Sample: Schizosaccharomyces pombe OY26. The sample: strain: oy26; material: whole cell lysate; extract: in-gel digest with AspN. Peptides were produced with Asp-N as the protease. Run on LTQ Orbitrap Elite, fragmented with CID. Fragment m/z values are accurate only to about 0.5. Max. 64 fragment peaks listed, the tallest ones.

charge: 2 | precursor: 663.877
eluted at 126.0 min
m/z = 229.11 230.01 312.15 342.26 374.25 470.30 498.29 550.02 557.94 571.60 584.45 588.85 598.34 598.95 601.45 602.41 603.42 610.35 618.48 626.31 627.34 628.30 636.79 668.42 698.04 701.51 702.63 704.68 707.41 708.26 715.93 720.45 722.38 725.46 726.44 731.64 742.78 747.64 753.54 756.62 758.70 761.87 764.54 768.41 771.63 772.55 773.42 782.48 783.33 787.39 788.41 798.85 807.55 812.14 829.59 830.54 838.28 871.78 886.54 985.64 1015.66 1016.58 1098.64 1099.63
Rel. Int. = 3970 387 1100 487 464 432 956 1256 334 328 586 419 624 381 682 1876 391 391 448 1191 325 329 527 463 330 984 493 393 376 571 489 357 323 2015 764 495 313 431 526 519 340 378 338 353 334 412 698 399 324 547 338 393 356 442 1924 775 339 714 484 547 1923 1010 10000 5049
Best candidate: DPVWKVPYLPL - high, 99%
Modifications: none; Bonds covered: 7 of 10; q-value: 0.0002; From protein: 2-isopropylmalate synthase (leu3, O59736); Protein positions: 374-384; Species: Schizosaccharomyces pombe; Neutral mass: 1325.739 Da; Order not fixed by the main ion series: D1-P2, P7-Y8, P10-L11
Fragment matches:
- 229.11: y2+
- 342.26: y3+
- 602.41: y5+
- 701.51: y6+
- 829.59: y7+
- 1015.66: y8+
- 557.94: y9++
- 312.15: b3+
- 498.29: b4+
- 626.31: b5+
- 725.46: b6+
- 985.64: b8+
- 1098.64: b9+
- 550.02: b9++
- 707.41: b6-H2O+
- 470.30: a4+
- 603.42: y5+ 13C
- 627.34: b5+ 13C
- 702.63: y6+ 13C
- 726.44: b6+ 13C
- 830.54: y7+ 13C
- 1016.58: y8+ 13C
- 1099.63: b9+ 13C